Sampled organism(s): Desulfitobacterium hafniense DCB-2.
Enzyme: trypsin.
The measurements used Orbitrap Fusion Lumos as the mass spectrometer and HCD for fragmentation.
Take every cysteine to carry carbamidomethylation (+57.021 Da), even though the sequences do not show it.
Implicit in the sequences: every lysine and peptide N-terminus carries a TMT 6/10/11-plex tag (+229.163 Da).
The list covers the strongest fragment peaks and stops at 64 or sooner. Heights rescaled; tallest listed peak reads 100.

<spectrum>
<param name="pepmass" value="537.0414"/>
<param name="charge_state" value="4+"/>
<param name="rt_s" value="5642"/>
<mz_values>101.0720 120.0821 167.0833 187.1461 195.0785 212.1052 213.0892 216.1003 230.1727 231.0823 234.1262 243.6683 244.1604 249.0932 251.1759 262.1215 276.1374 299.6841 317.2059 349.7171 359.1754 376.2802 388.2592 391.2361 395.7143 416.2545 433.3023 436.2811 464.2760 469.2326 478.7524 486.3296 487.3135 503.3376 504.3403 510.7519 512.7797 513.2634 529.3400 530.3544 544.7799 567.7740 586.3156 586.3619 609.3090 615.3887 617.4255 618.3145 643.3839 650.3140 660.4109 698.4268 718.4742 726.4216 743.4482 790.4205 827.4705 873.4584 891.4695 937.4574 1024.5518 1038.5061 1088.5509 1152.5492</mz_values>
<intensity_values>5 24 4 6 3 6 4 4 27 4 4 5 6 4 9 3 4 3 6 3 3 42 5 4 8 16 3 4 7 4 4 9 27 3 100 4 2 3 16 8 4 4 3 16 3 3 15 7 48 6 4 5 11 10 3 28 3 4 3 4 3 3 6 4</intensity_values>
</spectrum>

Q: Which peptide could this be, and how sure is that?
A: WLGGM[Oxidation]M[Oxidation]TNFQTIQK - confident

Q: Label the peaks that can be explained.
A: {"imm Q": 101.0720, "imm F": 120.0821, "int TN": 216.1003, "tag ion": 230.1727, "int M[Oxidation]T-18": 231.0823, "int NF-28": 234.1262, "y2-17^2": 244.1604, "int M[Oxidation]T": 249.0932, "int NF": 262.1215, "int FQ": 276.1374, "y1": 376.2802, "a1": 388.2592, "b1": 416.2545, "y2-18": 486.3296, "y2-17": 487.3135, "y2": 504.3403, "b2": 529.3400, "b3": 586.3619, "a4": 615.3887, "y3": 617.4255, "b4": 643.3839, "y4": 718.4742, "b5-64": 726.4216, "b5": 790.4205, "b6-64": 873.4584, "b6": 937.4574, "b7": 1038.5061, "b8-64": 1088.5509, "b8": 1152.5492}

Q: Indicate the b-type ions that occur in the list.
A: b1, b2, b3, b4, b5, b6, b7 and b8.

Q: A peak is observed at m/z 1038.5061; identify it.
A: That peak, m/z 1038.5061, is b7: the first 7 residues (WLGGMMT), charge 1+.